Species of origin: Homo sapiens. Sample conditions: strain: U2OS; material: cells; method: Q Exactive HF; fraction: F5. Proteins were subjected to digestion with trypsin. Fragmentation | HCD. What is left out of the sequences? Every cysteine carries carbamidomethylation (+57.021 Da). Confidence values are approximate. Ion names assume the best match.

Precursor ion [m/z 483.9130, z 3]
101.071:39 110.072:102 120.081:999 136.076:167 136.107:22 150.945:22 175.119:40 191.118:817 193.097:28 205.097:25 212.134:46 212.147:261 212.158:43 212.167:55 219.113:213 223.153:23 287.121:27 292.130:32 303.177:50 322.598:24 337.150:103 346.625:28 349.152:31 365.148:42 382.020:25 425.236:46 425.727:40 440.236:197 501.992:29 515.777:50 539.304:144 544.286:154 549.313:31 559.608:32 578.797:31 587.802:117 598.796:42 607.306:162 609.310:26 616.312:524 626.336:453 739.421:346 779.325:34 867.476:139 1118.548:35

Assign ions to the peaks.
101.071: immonium Q
110.072: immonium H
120.081: immonium F
136.076: immonium Y
175.119: y1
191.118: a2
205.097: internal FG
219.113: b2
292.130: internal YQ
303.177: y2
349.152: internal GYQ
365.148: internal GSGY
425.236: y7-H2O²⁺
425.727: y7-NH3²⁺
440.236: y3
515.777: y8²⁺
539.304: y4
544.286: y9²⁺
578.797: y10-H2O²⁺
587.802: y10²⁺
607.306: y11-H2O²⁺
609.310: y5-NH3
616.312: y11²⁺
626.336: y5
739.421: y6
867.476: y7

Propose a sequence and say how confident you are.
AFGSGYQLSVHQR
P(correct): 0.99

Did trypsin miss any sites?
No.

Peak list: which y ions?
y1, y2, y3, y4, y5, y6, y7, y8, y9, y10 and y11.

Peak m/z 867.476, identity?
You are looking at y7 at m/z 867.476, which corresponds to the last 7 residues (QLSVHQR), charge 1+.